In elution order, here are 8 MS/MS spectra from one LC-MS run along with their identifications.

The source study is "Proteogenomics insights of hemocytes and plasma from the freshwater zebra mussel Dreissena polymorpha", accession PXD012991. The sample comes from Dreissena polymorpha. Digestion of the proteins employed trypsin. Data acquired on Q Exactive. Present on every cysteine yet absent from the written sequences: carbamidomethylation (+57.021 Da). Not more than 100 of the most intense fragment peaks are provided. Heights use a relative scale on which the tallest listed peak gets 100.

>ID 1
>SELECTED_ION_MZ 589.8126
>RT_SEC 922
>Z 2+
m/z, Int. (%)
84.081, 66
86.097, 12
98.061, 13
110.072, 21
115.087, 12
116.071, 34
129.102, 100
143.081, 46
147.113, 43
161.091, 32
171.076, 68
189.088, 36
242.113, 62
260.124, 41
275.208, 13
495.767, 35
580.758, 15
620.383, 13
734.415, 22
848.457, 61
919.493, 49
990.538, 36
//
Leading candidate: STAANGGPTFKK (confidence 0.99)
PTMs: none; Formula: C51H83N15O17; Theoretical neutral mass: 1177.6091 Da; Mass error: +1.3 ppm; Share of listed intensity explained: 89%; Protein: Myosin ID (DPMN_061933, A0A9D4HHM2); Protein's organism: Dreissena polymorpha
Assigned peaks: y(1) = 147.11 | y(2) = 275.21 | y(5) = 620.38 | y(7) = 734.42 | y(8) = 848.46 | y(9) = 919.49 | y(10) = 990.54 | y(10)²⁺ = 495.77 | b(2) = 189.09 | b(3) = 260.12 | y(1)-H2O = 129.10 | b(2)-H2O = 171.08 | b(3)-H2O = 242.11 | a(2) = 161.09 | AA-CO internal = 115.09 | AA internal = 143.08 | imm(K-NH3) = 84.08

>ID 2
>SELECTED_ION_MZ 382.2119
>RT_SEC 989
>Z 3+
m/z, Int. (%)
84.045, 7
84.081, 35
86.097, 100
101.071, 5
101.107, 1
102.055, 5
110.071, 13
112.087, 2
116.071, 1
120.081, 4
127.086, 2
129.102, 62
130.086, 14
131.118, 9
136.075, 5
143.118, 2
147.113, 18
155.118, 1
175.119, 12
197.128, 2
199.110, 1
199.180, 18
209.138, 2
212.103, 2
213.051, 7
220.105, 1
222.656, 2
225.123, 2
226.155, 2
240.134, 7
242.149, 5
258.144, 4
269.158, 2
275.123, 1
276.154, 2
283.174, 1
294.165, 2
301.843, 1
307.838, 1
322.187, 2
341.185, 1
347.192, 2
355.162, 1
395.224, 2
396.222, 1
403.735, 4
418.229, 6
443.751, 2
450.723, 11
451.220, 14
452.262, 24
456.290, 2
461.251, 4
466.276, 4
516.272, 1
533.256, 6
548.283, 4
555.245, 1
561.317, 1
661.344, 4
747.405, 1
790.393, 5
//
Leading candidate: LLQEKDAAEK (confidence 0.98)
PTMs: none; Formula: C49H85N13O18; Theoretical neutral mass: 1143.6136 Da; Mass error: +0.3 ppm; Share of listed intensity explained: 70%
Assigned peaks: y(1) = 147.11 | y(2) = 276.15 | y(3) = 347.19 | y(4) = 418.23 | y(5) = 533.26 | y(6) = 661.34 | y(7) = 790.39 | y(9)²⁺ = 516.27 | y(1)-H2O = 129.10 | y(1)-NH3 = 130.09 | y(2)-H2O = 258.14 | y(8)-H2O²⁺ = 450.72 | y(8)-NH3²⁺ = 451.22 | a(2) = 199.18 | LQ internal = 242.15 | imm(E-H2O) = 84.05 | imm(K-NH3) = 84.08 | imm(L/I) = 86.10 | imm(Q) = 101.07 | imm(K) = 101.11 | imm(E) = 102.06

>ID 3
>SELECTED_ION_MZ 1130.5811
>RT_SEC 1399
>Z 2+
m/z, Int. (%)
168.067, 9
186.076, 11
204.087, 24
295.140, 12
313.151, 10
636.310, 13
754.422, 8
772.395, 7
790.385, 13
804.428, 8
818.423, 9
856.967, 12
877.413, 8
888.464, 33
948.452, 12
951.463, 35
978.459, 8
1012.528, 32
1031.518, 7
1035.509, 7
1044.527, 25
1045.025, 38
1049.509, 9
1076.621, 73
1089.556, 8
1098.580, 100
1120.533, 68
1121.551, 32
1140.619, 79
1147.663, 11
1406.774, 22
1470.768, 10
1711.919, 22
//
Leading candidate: TAPSQPAHSTAAPPKPTGM(ox)GAIR (confidence 0.90)
PTMs: oxidation on M19; Formula: C96H158N30O31S; Theoretical neutral mass: 2259.1430 Da; Mass error: +2.1 ppm; Share of listed intensity explained: 79%; Protein: PDZ and LIM domain protein Zasp (DPMN_030916, A0A9D4RGT9); Protein's organism: Dreissena polymorpha
Assigned peaks: y(8) = 818.42 | y(11) = 1140.62 | y(15) = 1470.77 | y(16)²⁺ = 804.43 | y(18)²⁺ = 888.46 | y(21)²⁺ = 1044.53 | b(8) = 790.39 | b(9) = 877.41 | b(10) = 978.46 | b(11) = 1049.51 | b(12) = 1120.53 | b(20)²⁺ = 951.46 | y(8)-CH4SO = 754.42 | y(11)-CH4SO = 1076.62 | y(12)-CH4SO = 1147.66 | y(15)-CH4SO = 1406.77 | y(18)-CH4SO = 1711.92 | b(7)-NH3 = 636.31 | parent-CH4SO²⁺ = 1098.58 | PSQ-H2O internal = 295.14 | PSQ internal = 313.15 | y(21)²⁺ iso1 = 1045.03

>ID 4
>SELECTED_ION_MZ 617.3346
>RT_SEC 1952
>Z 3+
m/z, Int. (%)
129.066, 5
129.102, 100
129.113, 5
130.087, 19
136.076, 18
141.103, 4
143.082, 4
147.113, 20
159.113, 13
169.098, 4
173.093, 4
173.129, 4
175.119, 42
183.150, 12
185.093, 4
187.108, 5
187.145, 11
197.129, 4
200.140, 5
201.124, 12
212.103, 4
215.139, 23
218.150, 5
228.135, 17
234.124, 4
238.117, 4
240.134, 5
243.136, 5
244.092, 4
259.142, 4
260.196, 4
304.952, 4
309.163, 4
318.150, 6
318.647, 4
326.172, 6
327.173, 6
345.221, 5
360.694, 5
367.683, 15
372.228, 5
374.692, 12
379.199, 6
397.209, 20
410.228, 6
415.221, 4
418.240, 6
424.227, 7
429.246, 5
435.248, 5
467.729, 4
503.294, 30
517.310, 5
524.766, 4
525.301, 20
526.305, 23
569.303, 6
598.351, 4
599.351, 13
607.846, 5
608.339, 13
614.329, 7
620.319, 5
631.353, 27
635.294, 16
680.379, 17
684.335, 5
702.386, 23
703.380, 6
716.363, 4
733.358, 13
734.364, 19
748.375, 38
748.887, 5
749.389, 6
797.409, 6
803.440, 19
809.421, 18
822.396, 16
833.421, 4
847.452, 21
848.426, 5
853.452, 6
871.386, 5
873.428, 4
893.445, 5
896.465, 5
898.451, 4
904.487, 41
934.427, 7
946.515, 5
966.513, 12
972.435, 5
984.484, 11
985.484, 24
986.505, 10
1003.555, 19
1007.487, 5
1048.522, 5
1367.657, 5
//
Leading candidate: IPGHSQQVVTTAQGTGIR (confidence 0.99)
PTMs: none; Formula: C78H132N26O26; Theoretical neutral mass: 1848.9806 Da; Mass error: +0.7 ppm; Share of listed intensity explained: 31%; Protein: Host cell factor Kelch-repeats domain-containing protein (DPMN_005634, A0A9D4MQ12); Protein's organism: Dreissena polymorpha
Assigned peaks: y(1) = 175.12 | y(3) = 345.22 | y(5) = 503.29 | y(6) = 631.35 | y(7) = 702.39 | y(8) = 803.44 | y(9) = 904.49 | y(10) = 1003.56 | b(6) = 620.32 | b(7) = 748.38 | b(7)²⁺ = 374.69 | b(8) = 847.45 | b(8)²⁺ = 424.23 | b(9) = 946.52 | y(4)-NH3 = 429.25 | y(6)-NH3 = 614.33 | b(8)-H2O²⁺ = 415.22 | a(2) = 183.15 | PGHSQQ internal = 635.29 | imm(R) = 129.11

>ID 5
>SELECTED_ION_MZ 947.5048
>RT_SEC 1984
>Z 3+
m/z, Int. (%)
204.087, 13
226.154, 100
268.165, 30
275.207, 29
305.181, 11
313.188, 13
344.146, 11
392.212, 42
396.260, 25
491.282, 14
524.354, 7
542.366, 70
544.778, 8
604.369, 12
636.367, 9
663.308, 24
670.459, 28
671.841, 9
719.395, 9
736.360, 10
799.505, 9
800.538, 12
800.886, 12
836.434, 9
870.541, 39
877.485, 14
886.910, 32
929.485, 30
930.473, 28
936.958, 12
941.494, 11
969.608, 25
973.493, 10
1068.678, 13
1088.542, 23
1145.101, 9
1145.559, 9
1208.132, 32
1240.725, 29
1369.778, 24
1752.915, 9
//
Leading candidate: (ac)-ASPKPEIAHDGPTQEGDVVAEKPAVKK (confidence 0.90)
PTMs: acetylation on the N-terminus; Formula: C124H202N34O42; Theoretical neutral mass: 2839.4716 Da; Mass error: +7.4 ppm; Share of listed intensity explained: 69%; Protein: Uncharacterized protein (DPMN_130614, A0A9D4HBB2); Protein's organism: Dreissena polymorpha
Assigned peaks: y(2) = 275.21 | y(5) = 542.37 | y(6) = 670.46 | y(7) = 799.51 | y(8) = 870.54 | y(9) = 969.61 | y(10) = 1068.68 | y(12) = 1240.73 | y(13) = 1369.78 | y(23)²⁺ = 1208.13 | b(10) = 1088.54 | b(10)²⁺ = 544.78 | b(11) = 1145.56 | b(14)²⁺ = 736.36 | b(15)²⁺ = 800.89 | b(17)²⁺ = 886.91 | parent-H2O³⁺ = 941.49 | PK internal = 226.15 | PAV internal = 268.17 | SPK internal = 313.19 | KPAV internal = 396.26 | PEIAHD internal = 663.31

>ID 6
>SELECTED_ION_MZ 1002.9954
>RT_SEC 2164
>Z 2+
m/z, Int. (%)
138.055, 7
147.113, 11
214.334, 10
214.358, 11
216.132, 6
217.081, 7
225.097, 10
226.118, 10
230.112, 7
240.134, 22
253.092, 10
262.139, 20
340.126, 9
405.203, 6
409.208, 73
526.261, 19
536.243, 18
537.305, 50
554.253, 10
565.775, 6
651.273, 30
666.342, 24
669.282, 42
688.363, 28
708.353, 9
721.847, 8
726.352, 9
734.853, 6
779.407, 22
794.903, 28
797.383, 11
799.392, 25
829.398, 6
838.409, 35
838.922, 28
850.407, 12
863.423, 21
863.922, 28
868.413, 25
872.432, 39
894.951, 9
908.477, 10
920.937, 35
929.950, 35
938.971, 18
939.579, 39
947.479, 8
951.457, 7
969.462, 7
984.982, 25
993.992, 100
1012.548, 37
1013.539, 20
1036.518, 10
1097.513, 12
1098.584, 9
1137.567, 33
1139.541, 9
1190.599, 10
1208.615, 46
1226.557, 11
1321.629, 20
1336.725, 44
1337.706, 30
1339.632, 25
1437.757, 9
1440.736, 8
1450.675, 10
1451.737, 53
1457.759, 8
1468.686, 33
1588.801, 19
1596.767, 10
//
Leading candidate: ESISHDKATQELEKFDK (confidence 0.99)
PTMs: none; Formula: C86H137N23O32; Theoretical neutral mass: 2003.9800 Da; Mass error: -1.9 ppm; Share of listed intensity explained: 72%; Protein: Thymosin beta (DPMN_113171, A0A9D4KH13); Protein's organism: Dreissena polymorpha
Assigned peaks: y(1) = 147.11 | y(2) = 262.14 | y(3) = 409.21 | y(4) = 537.31 | y(5) = 666.34 | y(7) = 908.48 | y(8) = 1036.52 | y(9) = 1137.57 | y(10) = 1208.62 | y(11) = 1336.73 | y(12) = 1451.74 | y(13) = 1588.80 | y(13)²⁺ = 794.90 | y(14)²⁺ = 838.41 | y(15)²⁺ = 894.95 | b(2) = 217.08 | b(5) = 554.25 | b(6) = 669.28 | b(7) = 797.38 | b(8) = 868.41 | b(9) = 969.46 | b(10) = 1097.51 | b(11) = 1226.56 | b(12) = 1339.63 | b(13) = 1468.69 | b(13)²⁺ = 734.85 | b(14) = 1596.77 | b(15)²⁺ = 872.43 | b(16)²⁺ = 929.95 | y(10)-H2O = 1190.60 | y(14)-H2O²⁺ = 829.40 | b(5)-H2O = 536.24 | b(6)-H2O = 651.27 | b(8)-H2O = 850.41 | b(9)-H2O = 951.46 | b(12)-H2O = 1321.63 | b(13)-H2O = 1450.68 | b(15)-H2O²⁺ = 863.42 | b(15)-NH3²⁺ = 863.92 | b(16)-H2O²⁺ = 920.94 | a(5) = 526.26 | parent-H2O²⁺ = 993.99 | SH internal = 225.10 | TQ internal = 230.11 | HD internal = 253.09 | SHD internal = 340.13

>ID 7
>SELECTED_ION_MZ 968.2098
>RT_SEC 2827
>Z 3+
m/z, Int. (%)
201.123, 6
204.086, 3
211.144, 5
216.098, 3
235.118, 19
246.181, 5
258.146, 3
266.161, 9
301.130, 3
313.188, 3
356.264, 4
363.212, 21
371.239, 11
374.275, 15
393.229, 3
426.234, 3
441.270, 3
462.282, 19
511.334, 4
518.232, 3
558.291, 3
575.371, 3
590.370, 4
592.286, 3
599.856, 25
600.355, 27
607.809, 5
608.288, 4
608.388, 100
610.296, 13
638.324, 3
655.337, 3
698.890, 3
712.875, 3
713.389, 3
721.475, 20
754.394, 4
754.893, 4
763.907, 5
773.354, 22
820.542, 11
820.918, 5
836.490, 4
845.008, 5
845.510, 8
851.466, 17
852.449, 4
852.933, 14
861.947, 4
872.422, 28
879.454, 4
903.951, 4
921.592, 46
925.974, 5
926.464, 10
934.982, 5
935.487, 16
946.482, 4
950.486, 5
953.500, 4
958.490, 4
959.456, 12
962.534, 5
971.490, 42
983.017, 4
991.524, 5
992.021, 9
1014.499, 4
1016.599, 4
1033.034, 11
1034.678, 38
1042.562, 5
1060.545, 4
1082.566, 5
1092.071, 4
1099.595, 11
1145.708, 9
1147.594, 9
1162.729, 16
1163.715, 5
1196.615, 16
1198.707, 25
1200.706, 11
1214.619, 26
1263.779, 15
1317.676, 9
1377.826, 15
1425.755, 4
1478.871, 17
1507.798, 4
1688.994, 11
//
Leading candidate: VTAGGSHYVVKDPLTNTQITVIPHKVK (confidence 0.99)
PTMs: none; Formula: C131H216N36O38; Theoretical neutral mass: 2901.6076 Da; Mass error: -0.0 ppm; Share of listed intensity explained: 71%; Protein: Uncharacterized protein (DPMN_037776, A0A9D4RML7); Protein's organism: Dreissena polymorpha
Assigned peaks: y(2) = 246.18 | y(3) = 374.28 | y(4) = 511.33 | y(5) = 608.39 | y(6) = 721.48 | y(7) = 820.54 | y(8) = 921.59 | y(9) = 1034.68 | y(10) = 1162.73 | y(11) = 1263.78 | y(12) = 1377.83 | y(13) = 1478.87 | y(15) = 1688.99 | y(15)²⁺ = 845.01 | b(2) = 201.12 | b(7) = 610.30 | b(8) = 773.35 | b(9) = 872.42 | b(10) = 971.49 | b(11) = 1099.60 | b(12) = 1214.62 | b(12)²⁺ = 607.81 | b(14)²⁺ = 712.88 | b(18)²⁺ = 934.98 | b(19)²⁺ = 991.52 | y(3)-H2O = 356.26 | y(10)-NH3 = 1145.71 | y(15)-NH3²⁺ = 836.49 | b(7)-H2O = 592.29 | b(10)-H2O = 953.50 | b(11)-NH3 = 1082.57 | b(12)-H2O = 1196.62 | b(15)-H2O = 1507.80 | b(15)-H2O²⁺ = 754.39 | b(15)-NH3²⁺ = 754.89 | b(17)-H2O²⁺ = 861.95 | b(18)-H2O²⁺ = 925.97 | b(18)-NH3²⁺ = 926.46 | b(19)-NH3²⁺ = 983.02 | b(20)-H2O²⁺ = 1033.03 | parent-NH3³⁺ = 962.53 | PL internal = 211.14 | TN internal = 216.10 | PH internal = 235.12 | HK internal = 266.16 | HY internal = 301.13 | PHK internal = 363.21 | PLTN internal = 426.23 | PHKV internal = 462.28 | PLTNTQ internal = 655.34 | y(15)²⁺ iso1 = 845.51 | b(19)²⁺ iso1 = 992.02

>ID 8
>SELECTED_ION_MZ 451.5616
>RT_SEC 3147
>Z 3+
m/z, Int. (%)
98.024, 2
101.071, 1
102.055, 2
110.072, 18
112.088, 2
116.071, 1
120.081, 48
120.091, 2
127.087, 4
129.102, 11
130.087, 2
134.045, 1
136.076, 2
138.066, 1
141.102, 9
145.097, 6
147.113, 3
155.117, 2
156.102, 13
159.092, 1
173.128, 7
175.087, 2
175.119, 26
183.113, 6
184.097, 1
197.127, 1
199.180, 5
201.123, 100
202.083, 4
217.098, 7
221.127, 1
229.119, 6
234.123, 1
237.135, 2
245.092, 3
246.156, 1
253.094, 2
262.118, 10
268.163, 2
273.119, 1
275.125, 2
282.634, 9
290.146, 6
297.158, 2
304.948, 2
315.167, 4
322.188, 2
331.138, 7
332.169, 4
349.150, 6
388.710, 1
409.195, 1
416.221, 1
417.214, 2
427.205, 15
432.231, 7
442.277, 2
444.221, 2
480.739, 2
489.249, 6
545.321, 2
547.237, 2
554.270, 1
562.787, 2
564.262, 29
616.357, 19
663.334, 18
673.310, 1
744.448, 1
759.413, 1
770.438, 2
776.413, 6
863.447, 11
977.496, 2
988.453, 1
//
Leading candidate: DIFNSLVHHDR (confidence 0.99)
PTMs: none; Formula: C59H89N19O18; Theoretical neutral mass: 1351.6633 Da; Mass error: -0.2 ppm; Share of listed intensity explained: 73%; Protein: Alpha-1,4 glucan phosphorylase (DPMN_089197, A0A9D4KVI1); Protein's organism: Dreissena polymorpha
Assigned peaks: y(1) = 175.12 | y(2) = 290.15 | y(3) = 427.21 | y(4) = 564.26 | y(4)²⁺ = 282.63 | y(5) = 663.33 | y(5)²⁺ = 332.17 | y(6) = 776.41 | y(6)²⁺ = 388.71 | y(7) = 863.45 | y(7)²⁺ = 432.23 | y(8) = 977.50 | y(8)²⁺ = 489.25 | y(9)²⁺ = 562.79 | b(2) = 229.12 | y(2)-NH3 = 273.12 | y(3)-H2O = 409.20 | y(4)-NH3 = 547.24 | y(8)-NH3²⁺ = 480.74 | y(9)-NH3²⁺ = 554.27 | b(6)-NH3 = 673.31 | a(2) = 201.12 | NS internal = 202.08 | FN-CO internal = 234.12 | VH internal = 237.14 | HD internal = 253.09 | FN internal = 262.12 | HH internal = 275.13 | NSL-H2O internal = 297.16 | NSL internal = 315.17 | FNS-H2O internal = 331.14 | FNS internal = 349.15 | imm(H) = 110.07 | imm(R-NH3) = 112.09 | imm(F) = 120.08